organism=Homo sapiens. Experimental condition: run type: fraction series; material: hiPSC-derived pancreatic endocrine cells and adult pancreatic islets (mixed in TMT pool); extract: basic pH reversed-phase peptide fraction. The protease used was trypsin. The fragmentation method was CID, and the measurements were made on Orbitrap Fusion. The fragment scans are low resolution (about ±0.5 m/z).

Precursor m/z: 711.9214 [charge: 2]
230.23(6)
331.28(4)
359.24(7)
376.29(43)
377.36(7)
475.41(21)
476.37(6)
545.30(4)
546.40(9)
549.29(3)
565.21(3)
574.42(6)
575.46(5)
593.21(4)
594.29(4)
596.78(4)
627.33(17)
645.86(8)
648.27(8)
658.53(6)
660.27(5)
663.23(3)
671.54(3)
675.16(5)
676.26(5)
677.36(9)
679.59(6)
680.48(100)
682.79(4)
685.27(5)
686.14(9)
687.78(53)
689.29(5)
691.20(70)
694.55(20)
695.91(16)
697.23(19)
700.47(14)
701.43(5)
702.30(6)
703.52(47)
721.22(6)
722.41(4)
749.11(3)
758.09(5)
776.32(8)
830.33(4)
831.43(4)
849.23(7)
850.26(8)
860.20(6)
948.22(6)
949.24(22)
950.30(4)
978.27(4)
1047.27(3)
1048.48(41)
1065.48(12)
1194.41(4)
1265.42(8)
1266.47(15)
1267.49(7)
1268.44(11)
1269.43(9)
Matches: {"(tmt)-ESFQQVVK(tmt)": "99%"}
Mods: a TMT 6/10/11-plex tag on the N-terminus and a TMT 6/10/11-plex tag on K8; Calculated mass: 1421.8284 Da; Precursor error: -0.1 ppm; Bond coverage: 5 of 7; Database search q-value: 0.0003; Protein: Aryl hydrocarbon receptor nuclear translocator 2 (ARNT2, Q9HBZ2); Residues: 384-391; Protein's organism: Homo sapiens
Peak annotations:
m/z 331.28: a1
m/z 376.29: y1
m/z 377.36: y1 13C
m/z 475.41: y2
m/z 476.37: y2 13C
m/z 565.21: a3
m/z 574.42: y3
m/z 593.21: b3
m/z 721.22: b4
m/z 849.23: b5